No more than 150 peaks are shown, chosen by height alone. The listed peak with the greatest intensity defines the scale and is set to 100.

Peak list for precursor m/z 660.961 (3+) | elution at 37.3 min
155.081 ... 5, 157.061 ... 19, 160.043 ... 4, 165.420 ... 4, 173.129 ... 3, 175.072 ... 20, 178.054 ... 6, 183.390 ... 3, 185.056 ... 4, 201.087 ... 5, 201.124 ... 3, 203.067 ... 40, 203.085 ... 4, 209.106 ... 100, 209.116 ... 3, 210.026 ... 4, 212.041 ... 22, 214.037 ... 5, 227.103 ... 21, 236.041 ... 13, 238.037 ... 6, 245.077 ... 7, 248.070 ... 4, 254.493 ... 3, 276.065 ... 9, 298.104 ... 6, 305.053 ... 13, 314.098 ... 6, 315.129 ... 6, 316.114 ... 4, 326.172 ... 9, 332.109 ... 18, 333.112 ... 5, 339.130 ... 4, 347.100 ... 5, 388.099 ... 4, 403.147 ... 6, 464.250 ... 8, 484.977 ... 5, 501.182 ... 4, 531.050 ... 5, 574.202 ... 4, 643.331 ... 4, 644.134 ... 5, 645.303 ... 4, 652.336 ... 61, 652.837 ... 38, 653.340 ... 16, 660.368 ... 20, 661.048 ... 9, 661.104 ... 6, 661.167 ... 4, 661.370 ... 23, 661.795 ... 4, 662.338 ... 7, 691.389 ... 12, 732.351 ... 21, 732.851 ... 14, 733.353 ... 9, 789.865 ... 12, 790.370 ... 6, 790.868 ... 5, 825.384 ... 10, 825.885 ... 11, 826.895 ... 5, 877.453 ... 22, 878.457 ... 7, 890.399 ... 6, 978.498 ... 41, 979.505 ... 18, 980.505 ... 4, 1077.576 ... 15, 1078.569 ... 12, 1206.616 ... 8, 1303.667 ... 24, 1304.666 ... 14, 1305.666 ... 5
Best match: SDEADC(+57.02)PEVTGEARPYGK
Certainty: very high
Modifications: carbamidomethylation on C6
Chemical formula: C81H125N23O33S
Theoretical neutral mass: 1979.8531 Da
Explained intensity: 61%
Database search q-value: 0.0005
Measured neutral mass: 1979.861 Da
Matched peaks: 464.25 -> y4 | 691.39 -> y6 | 877.45 -> y8 | 978.50 -> y9 | 1077.58 -> y10 | 1206.62 -> y11 | 1303.67 -> y12 | 652.34 -> y12^2+ | 732.35 -> y13^2+ | 789.87 -> y14^2+ | 825.38 -> y15^2+ | 203.07 -> b2 | 332.11 -> b3 | 403.15 -> b4 | 643.33 -> y12-18^2+ | 185.06 -> b2-18 | 314.10 -> b3-18 | 175.07 -> a2 | 173.13 -> int VT-28 | 201.09 -> int EA | 201.12 -> int VT | 227.10 -> int PE | 245.08 -> int DE | 248.07 -> int DC(+57.02)-28 | 276.07 -> int DC(+57.02) | 298.10 -> int DEA-18 | 316.11 -> int DEA | 326.17 -> int PEV | 347.10 -> int ADC(+57.02) | 333.11 -> b3 13C | 652.84 -> y12^2+ 13C | 653.34 -> y12^2+ 13C2 | 732.85 -> y13^2+ 13C | 733.35 -> y13^2+ 13C2 | 790.37 -> y14^2+ 13C | 790.87 -> y14^2+ 13C2 | 825.89 -> y15^2+ 13C | 878.46 -> y8 13C | 979.51 -> y9 13C | 980.51 -> y9 13C2 | 1304.67 -> y12 13C | 1305.67 -> y12 13C2

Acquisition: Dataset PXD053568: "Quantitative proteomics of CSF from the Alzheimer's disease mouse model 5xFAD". The sample was prepared from Mus musculus. Conditions of this sample: material: cerebrospinal fluid. Digest: trypsin. Which instrument and fragmentation? Q Exactive HF and HCD.